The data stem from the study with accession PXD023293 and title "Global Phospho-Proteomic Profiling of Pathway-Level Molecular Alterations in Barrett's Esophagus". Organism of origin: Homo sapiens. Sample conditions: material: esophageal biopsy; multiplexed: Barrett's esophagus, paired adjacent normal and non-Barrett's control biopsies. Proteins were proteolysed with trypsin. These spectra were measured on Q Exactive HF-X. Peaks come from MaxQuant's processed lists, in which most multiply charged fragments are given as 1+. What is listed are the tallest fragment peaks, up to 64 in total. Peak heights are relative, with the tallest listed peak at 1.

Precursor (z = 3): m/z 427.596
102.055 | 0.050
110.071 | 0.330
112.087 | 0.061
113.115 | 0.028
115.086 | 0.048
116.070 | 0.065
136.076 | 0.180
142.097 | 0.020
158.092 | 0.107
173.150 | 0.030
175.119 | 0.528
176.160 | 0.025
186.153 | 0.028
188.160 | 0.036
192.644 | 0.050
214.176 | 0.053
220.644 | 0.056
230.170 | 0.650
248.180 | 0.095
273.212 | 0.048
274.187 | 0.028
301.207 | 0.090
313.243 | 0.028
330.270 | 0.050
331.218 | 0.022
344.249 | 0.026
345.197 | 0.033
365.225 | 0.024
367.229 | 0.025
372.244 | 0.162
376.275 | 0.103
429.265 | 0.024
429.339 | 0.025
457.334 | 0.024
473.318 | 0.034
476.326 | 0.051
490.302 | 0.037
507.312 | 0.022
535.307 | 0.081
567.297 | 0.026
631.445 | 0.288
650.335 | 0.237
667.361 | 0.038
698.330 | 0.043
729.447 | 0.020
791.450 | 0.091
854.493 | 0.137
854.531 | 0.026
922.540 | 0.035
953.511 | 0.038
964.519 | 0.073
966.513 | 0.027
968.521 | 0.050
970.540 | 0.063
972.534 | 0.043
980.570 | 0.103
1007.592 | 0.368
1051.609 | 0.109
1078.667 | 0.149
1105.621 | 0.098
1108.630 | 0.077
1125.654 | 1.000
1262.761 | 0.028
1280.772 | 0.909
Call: [TMT6plex]-AAYDK[TMT6plex]VR
Chance of being right: 99%
Alternative assignments: none found
Calculated mass: 1279.7654 Da | Share of listed intensity explained: 53% | Backbone bonds with an ion: 6 of 6 | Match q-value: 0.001 | Species: Homo sapiens | Order not fixed by the main ion series: none
Ions assigned:
Imm-R-NH3: 112.087
Imm-Y: 136.076
y1-NH3: 158.092
y1: 175.119
whole tag: 230.170
a1: 273.212
y2: 274.187
b1: 301.207
a2: 344.249
y4-NH3 2+: 365.225
b2: 372.244
a3: 507.312
b3: 535.307
y3: 631.445
b4: 650.335
y4-NH3: 729.447
y6: 980.570
b5: 1007.592
prec: 1280.772